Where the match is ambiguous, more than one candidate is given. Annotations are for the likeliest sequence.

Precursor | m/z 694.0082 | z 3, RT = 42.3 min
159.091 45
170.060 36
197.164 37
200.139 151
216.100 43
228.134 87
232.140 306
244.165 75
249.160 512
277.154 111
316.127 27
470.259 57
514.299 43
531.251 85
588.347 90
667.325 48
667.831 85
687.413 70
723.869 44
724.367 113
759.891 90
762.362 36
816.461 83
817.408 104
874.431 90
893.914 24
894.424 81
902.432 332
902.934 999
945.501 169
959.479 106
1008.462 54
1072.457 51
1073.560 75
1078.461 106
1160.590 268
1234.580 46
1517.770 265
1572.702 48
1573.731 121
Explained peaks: y2 +GR = 232.140 | y5 +SPD = 531.251 | y11 = 1234.580 | y12^2 +V = 667.325 | y13^2 +L = 723.869 | y14 +A = 1517.770 | y17^2 +GND = 902.432 | b2 +YL = 277.154 | y17-17^2 = 893.914 | a2 = 249.160
Possible sequences:
  YLGNDALVRPGTYESPDGR 0.90
Modifications: none
Elemental formula: C90H138N26O31
Precursor mass error: +0.3 ppm
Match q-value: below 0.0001
From protein: Transcription factor RfeG (SMACR_05387, A0A8S8ZQR4)
Residues: 42-60
Taxon: Sordaria macrospora
Residues the ladder does not order: Y1-L2, G3-D5, R9-E14, S15-D17, G18-R19
Another precursor seems to contribute: NLSQEEVSAALAR, 2+, precursor 694.36. Ions: b2 = 228.134 | y6 = 588.347 | y7 = 687.413 | y8 = 816.461 | y9 = 945.501 | y10 = 1073.560 | y11 = 1160.590

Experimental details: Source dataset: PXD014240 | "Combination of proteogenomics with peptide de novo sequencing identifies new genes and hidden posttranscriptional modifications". The sample analysed here came from Sordaria macrospora. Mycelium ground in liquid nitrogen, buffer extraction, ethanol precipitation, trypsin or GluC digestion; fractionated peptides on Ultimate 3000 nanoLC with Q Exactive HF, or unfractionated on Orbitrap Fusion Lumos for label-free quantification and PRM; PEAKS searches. Recorded for this sample: strain: R19027 (wild type); genotype: wild type; genome: PRJNA391581; material: mycelium; time: 7 days; medium: BMM liquid medium; method: trypsin digestion, pH 8. Protease used: trypsin.